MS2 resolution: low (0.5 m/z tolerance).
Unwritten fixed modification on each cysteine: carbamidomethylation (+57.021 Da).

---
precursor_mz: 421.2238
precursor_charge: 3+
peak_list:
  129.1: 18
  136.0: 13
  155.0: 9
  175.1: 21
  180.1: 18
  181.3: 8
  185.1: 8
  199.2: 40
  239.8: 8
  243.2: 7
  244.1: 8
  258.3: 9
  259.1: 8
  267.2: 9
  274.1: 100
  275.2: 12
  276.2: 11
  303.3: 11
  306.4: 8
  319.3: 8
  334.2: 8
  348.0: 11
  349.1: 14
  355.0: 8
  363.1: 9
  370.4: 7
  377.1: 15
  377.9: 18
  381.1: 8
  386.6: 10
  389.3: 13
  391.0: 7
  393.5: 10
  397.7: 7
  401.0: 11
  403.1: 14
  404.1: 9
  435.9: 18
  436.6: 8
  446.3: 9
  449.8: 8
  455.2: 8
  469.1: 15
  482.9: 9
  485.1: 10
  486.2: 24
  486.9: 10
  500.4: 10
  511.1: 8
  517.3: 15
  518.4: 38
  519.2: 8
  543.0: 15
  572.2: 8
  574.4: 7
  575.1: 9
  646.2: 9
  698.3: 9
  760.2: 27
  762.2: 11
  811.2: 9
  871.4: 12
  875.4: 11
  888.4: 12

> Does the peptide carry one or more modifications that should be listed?
Yes. Modification list: oxidation on M3.

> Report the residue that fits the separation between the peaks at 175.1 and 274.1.
Measured gap 99.0 versus residue mass 99.1: a match to valine (V).

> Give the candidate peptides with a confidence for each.
IIM(ox)QNEKDVR (confidence 0.99)

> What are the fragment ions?
175.1 = y1, 199.2 = a2, 274.1 = y2, 381.1 = y6++, 389.3 = y3, 517.3 = y4, 518.4 = y8++, 575.1 = y9++, 646.2 = y5, 760.2 = y6, 888.4 = y7

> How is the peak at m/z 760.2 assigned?
The identity of the m/z 760.2 peak is y6: the last 6 residues (NEKDVR), charge 1+.

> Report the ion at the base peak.
For m/z 274.1, the assignment is y2: the last 2 residues (VR), charge 1+.

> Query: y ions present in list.
y1, y2, y3, y4, y5, y6, y7, y8 and y9.